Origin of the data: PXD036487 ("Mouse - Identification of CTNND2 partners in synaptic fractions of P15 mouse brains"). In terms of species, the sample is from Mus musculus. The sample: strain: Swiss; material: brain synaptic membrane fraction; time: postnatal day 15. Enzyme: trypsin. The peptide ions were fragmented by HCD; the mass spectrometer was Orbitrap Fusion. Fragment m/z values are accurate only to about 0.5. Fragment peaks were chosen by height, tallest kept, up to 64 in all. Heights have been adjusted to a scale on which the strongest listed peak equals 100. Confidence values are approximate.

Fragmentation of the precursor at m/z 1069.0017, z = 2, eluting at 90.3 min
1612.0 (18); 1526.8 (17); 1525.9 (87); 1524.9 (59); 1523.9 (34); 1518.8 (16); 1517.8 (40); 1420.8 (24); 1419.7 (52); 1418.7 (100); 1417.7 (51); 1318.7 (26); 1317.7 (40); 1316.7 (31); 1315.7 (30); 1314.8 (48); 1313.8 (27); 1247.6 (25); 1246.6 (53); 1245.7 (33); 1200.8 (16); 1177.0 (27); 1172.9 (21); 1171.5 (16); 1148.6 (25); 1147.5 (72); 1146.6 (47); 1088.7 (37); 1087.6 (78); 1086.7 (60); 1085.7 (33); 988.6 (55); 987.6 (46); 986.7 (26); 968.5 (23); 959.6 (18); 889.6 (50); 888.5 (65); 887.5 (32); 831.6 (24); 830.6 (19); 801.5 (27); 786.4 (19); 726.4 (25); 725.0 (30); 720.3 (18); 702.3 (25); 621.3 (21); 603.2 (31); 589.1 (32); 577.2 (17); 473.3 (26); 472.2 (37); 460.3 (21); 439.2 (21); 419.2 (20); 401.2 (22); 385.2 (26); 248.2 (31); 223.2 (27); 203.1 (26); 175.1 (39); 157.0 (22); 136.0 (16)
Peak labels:
y2 +TK: 248.2
y4 +VI: 460.3
y5 +E: 589.1
y6 +H: 726.4
y10: 1146.6
y11 +V: 1245.7
y12 +A: 1316.7
y13 +T: 1417.7
b2 +AM: 203.1
b6: 621.3
b7 +V: 720.3
b6-H2O: 603.2
b7-H2O: 702.3
a2: 175.1
Best hit: AMSDDTVTAVCCTLHEVITK
Confidence: 99%
Next best: none found
Modified residues: none
Matched intensity: 20%
Backbone bonds with an ion: 10 of 19
Taxon: Mus musculus
Measured neutral mass: 2135.989 Da